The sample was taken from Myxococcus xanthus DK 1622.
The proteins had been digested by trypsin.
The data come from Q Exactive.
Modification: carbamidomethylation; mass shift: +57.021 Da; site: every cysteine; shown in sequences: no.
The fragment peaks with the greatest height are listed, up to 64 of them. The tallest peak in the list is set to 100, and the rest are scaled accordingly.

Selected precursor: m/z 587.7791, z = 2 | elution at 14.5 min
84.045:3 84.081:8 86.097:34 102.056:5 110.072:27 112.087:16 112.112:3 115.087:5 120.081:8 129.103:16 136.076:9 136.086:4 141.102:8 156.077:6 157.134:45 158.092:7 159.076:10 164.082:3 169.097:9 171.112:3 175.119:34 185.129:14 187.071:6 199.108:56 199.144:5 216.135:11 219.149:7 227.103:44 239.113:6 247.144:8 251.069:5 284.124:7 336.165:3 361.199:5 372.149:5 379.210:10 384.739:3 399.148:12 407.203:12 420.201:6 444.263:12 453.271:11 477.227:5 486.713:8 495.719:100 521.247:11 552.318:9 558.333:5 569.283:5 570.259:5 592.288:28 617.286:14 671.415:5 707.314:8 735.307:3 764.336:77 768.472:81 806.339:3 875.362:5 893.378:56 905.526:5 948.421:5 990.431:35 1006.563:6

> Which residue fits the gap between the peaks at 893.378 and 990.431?
A gap of 97.053 fits proline (P), residue mass 97.053.

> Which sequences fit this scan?
ALPEGDATMNR
Conf.: high, 99%
Next best: nothing close

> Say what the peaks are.
- 175.119: y1
- 420.201: y3
- 521.247: y4
- 592.288: y5
- 707.314: y6
- 764.336: y7
- 893.378: y8
- 990.431: y9
- 495.719: y9++
- 185.129: b2
- 158.092: y1-NH3
- 875.362: y8-H2O
- 486.713: y9-H2O++
- 157.134: a2
- 159.076: EG-CO internal
- 187.071: EG internal
- 199.108: PE-CO internal
- 227.103: PE internal
- 284.124: PEG internal
- 399.148: PEGD internal
- 84.045: E-H2O immonium
- 86.097: L/I immonium
- 102.056: E immonium
- 112.087: R-NH3 immonium

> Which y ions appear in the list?
y1, y3, y4, y5, y6, y7, y8 and y9.